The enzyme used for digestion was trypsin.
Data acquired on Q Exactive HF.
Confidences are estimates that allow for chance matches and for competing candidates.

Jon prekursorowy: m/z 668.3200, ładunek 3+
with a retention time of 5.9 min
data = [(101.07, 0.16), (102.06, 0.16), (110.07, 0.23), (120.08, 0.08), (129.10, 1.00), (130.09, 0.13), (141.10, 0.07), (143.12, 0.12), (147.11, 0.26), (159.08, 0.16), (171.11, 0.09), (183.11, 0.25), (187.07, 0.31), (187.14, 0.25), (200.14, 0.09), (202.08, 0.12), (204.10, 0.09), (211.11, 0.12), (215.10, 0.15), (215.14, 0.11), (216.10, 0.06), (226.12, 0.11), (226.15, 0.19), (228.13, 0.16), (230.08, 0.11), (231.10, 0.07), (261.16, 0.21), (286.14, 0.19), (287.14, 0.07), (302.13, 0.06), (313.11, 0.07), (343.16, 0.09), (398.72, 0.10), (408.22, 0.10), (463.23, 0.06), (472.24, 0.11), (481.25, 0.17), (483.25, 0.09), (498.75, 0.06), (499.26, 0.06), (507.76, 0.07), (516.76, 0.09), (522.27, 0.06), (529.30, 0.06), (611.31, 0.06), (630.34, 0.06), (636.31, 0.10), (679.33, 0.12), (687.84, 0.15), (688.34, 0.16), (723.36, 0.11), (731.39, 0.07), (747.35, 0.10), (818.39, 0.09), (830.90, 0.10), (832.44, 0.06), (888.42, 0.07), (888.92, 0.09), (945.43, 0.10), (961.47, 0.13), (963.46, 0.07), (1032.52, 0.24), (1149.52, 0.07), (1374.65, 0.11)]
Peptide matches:
  LNDSQAPKADAQQNNFNK, firm
PTMs: none
Mass error: -6.1 ppm
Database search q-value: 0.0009
Measured neutral mass: 2001.938 Da
Stretches of unproven order: S4-Q5, P7-K8, A11-Q13
Peak annotations:
mz,ion
101.07,Q immonium
120.08,F immonium
129.10,y1-H2O
130.09,y1-NH3
147.11,y1
200.14,a2
211.11,b2-NH3
228.13,b2
261.16,y2
343.16,b3
408.22,y3
463.23,b9²⁺
483.25,int PKADA
522.27,y4
611.31,int PKADAQ
636.31,y5
679.33,y12-NH3²⁺
687.84,y12²⁺
688.34,y12²⁺ iso1
723.36,y13²⁺
747.35,y6-NH3
830.90,y15²⁺
888.42,y16²⁺
888.92,y16²⁺ iso1
945.43,y17²⁺
963.46,y8
1149.52,y10
1374.65,y12